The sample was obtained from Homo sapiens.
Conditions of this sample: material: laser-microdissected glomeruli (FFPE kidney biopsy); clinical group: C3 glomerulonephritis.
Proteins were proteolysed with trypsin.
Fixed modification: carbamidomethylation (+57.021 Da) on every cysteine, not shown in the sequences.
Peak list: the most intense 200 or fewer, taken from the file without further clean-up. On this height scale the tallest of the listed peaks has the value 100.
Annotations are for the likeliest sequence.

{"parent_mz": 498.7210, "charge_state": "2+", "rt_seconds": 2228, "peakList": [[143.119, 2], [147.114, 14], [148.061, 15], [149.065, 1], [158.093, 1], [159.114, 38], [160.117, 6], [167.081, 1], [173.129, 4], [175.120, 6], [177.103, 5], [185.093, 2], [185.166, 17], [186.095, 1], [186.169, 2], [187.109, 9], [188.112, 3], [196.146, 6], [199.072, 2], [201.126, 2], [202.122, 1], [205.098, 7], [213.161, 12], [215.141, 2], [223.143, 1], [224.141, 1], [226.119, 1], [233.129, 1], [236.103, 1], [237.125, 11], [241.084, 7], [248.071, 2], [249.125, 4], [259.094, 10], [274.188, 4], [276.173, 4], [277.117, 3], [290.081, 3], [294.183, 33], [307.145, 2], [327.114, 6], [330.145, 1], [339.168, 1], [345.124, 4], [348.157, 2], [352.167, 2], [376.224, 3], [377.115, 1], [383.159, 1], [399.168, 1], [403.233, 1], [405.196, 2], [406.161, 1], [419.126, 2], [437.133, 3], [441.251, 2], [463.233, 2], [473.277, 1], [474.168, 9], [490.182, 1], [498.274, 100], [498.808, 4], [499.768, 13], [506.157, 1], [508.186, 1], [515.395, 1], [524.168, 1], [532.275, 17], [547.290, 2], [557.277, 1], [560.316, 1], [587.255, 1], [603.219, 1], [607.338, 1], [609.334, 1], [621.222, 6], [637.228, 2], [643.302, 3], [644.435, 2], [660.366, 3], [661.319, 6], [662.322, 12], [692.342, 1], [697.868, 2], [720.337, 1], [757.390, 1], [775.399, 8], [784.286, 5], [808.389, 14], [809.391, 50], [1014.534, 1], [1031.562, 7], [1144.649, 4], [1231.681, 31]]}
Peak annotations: y1 at 148.061 | y3 at 437.133 | y4 at 524.168 | y5 at 621.222 | y6 at 784.286 | b2 at 213.161 | b3 at 376.224 | b4 at 473.277 | b5 at 560.316 | b6 at 720.337 | y2-18 at 259.094 | y3-18 at 419.126 | y4-18 at 506.157 | a2 at 185.166 | a6 at 692.342 | y1 isotope at 149.065 | a2 isotope at 186.169
Candidate sequences:
1. LVYPSCEE, probability 0.99
Elemental formula: C43H65N9O16S | Calculated monoisotopic mass: 995.4270 Da | Share of listed intensity explained: 14% | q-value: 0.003 | Cleavage: one end was not made by the enzyme | Order not shown by the fragments: L1-V2